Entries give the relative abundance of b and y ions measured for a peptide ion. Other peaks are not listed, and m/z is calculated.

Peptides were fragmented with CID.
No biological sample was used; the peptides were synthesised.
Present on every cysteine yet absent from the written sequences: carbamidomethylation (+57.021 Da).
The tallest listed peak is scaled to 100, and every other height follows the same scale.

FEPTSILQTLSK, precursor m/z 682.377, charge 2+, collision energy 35
277.118 = 7 = b2
448.277 = 3 = y4
544.322 = 100 = y10²⁺
576.335 = 3 = y5
689.419 = 6 = y6
788.419 = 2 = b7
802.503 = 2 = y7
889.535 = 5 = y8
916.477 = 1 = b8
990.583 = 1 = y9
1087.636 = 23 = y10
1130.609 = 1 = b10

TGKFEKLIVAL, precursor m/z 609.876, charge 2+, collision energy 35
203.139 = 14 = y2
287.171 = 9 = b3
302.207 = 10 = y3
346.192 = 1 = b6²⁺
402.734 = 3 = b7²⁺
415.292 = 7 = y4
434.240 = 16 = b4
459.276 = 14 = b8²⁺
466.794 = 2 = y8²⁺
508.811 = 100 = b9²⁺
528.376 = 10 = y5
530.842 = 60 = y9²⁺
544.329 = 90 = b10²⁺
559.353 = 5 = y10²⁺
563.282 = 40 = b5
656.471 = 9 = y6
691.377 = 12 = b6
785.513 = 19 = y7
804.461 = 26 = b7
917.545 = 65 = b8
932.582 = 40 = y8
1016.614 = 55 = b9
1087.651 = 9 = b10

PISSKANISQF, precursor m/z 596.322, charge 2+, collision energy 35
211.144 = 13 = b2
294.145 = 18 = y2
298.176 = 7 = b3
381.177 = 33 = y3
385.208 = 4 = b4
404.222 = 1 = y7²⁺
406.237 = 2 = b8²⁺
447.738 = 2 = y8²⁺
449.753 = 15 = b9²⁺
491.254 = 26 = y9²⁺
494.261 = 8 = y4
513.303 = 22 = b5
513.783 = 100 = b10²⁺
547.796 = 4 = y10²⁺
584.340 = 12 = b6
608.304 = 3 = y5
679.341 = 6 = y6
698.383 = 23 = b7
807.436 = 8 = y7
811.467 = 91 = b8
894.468 = 11 = y8
898.499 = 51 = b9
981.500 = 67 = y9
1026.558 = 10 = b10
1094.584 = 2 = y10

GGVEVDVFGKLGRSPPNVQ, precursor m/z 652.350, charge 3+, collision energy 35
246.145 = 2 = y2
343.161 = 1 = b4
442.230 = 4 = b5
551.301 = 1 = b11²⁺
554.293 = 4 = y5
557.257 = 2 = b6
576.828 = 4 = y11²⁺
641.325 = 7 = y6
699.896 = 4 = y13²⁺
701.378 = 5 = b14²⁺
749.904 = 2 = b15²⁺
757.410 = 10 = y14²⁺
798.431 = 5 = b16²⁺
803.393 = 2 = b8
806.944 = 14 = y15²⁺
854.448 = 2 = y8
855.452 = 59 = b17²⁺
871.465 = 9 = y16²⁺
904.986 = 100 = b18²⁺